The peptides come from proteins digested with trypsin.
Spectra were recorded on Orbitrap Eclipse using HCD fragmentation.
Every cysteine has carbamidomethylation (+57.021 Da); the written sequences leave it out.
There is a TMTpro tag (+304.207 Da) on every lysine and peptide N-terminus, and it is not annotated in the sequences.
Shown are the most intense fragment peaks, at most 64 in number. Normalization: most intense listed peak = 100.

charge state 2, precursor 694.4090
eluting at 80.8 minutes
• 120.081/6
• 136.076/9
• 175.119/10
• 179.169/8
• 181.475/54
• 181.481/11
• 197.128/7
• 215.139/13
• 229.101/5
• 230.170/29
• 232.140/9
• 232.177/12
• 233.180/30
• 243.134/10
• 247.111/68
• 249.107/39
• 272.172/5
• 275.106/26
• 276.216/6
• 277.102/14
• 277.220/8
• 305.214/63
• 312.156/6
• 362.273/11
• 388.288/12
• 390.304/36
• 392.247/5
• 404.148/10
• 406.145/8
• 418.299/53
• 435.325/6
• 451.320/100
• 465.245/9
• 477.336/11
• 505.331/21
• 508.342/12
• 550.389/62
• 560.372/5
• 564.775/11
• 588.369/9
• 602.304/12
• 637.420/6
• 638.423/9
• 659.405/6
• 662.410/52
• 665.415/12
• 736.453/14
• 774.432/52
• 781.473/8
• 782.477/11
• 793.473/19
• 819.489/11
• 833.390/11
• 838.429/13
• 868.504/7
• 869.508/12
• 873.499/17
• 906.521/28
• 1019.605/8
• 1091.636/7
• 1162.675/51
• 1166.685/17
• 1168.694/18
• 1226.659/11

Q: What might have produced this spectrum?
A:
- ISM(+15.99)ADVK, probability 0.99

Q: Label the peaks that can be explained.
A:
| m/z | ion |
|---|---|
| 451.320 | y1 |
| 550.389 | y2 |
| 665.415 | y3 |
| 736.453 | y4 |
| 418.299 | b1 |
| 505.331 | b2 |
| 838.429 | b5 |
| 819.489 | y5-CH4SO |
| 906.521 | y6-CH4SO |
| 588.369 | b3-CH4SO |
| 659.405 | b4-CH4SO |
| 774.432 | b5-CH4SO |
| 873.499 | b6-CH4SO |
| 390.304 | a1 |
| 477.336 | a2 |
| 662.410 | prec-CH4SO++ |
| 305.214 | intact tag |

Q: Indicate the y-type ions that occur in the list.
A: y1, y2, y3 and y4.

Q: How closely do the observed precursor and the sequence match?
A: The calculated m/z comes out at 694.4092, for an error of -0.2 ppm.